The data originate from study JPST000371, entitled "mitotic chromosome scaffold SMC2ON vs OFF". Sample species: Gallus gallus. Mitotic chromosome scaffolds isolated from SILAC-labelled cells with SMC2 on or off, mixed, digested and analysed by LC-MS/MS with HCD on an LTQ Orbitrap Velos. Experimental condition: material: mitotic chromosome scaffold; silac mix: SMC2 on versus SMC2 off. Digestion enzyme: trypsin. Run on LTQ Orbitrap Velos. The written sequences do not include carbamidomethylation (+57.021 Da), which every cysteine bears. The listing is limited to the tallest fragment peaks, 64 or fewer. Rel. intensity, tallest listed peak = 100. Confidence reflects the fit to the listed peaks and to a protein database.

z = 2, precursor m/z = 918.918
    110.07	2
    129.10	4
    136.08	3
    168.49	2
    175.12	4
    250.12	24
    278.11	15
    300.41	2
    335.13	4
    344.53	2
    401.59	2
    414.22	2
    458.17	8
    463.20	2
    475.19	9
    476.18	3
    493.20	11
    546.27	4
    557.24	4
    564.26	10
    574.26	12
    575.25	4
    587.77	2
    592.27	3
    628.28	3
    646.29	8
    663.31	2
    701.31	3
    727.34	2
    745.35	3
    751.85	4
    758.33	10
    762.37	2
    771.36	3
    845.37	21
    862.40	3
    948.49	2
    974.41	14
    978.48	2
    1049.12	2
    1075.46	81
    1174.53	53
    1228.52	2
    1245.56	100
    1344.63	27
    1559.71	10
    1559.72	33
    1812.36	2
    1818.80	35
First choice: no confident match
Neutral mass: 1835.821 Da